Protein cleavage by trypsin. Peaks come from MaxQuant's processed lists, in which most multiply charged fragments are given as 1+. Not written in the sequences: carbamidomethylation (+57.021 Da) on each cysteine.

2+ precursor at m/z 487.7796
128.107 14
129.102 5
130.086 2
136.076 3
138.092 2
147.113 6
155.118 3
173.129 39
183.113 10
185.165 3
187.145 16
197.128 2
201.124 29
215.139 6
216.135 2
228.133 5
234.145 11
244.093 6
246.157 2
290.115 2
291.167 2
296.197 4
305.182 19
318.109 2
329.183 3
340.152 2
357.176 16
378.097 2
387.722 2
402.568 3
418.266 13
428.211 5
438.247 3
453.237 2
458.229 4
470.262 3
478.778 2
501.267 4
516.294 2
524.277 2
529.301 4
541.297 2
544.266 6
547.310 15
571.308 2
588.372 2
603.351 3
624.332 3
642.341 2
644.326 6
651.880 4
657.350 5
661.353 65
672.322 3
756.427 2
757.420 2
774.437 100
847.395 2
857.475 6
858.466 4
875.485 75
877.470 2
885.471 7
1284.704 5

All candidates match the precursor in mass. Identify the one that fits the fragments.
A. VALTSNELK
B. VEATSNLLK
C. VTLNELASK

Answer: C
For the b and y ions, the match counts are 3 for A, 3 for B and 11 for C.

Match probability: 99%
Ions assigned:
129.102,y1-H2O
130.086,y1-NH3
147.113,y1
173.129,a2
183.113,b2-H2O
187.145,int(TL-CO)
197.128,int(TL-H2O)
201.124,b2
215.139,int(TL)
216.135,y2-H2O
228.133,int(LN)
234.145,y2
244.093,int(NE)
296.197,b3-H2O
305.182,y3
329.183,int(TLN)
357.176,int(LNE)
387.722,y7++
418.266,y4
428.211,int(NELA)
438.247,y8++
458.229,int(TLNE)
470.262,int(LNEL)
478.778,precursor-H2O++
529.301,y5-H2O
547.310,y5
644.326,y6-NH3
661.353,y6
756.427,y7-H2O
774.437,y7
857.475,y8-H2O
858.466,y8-NH3
875.485,y8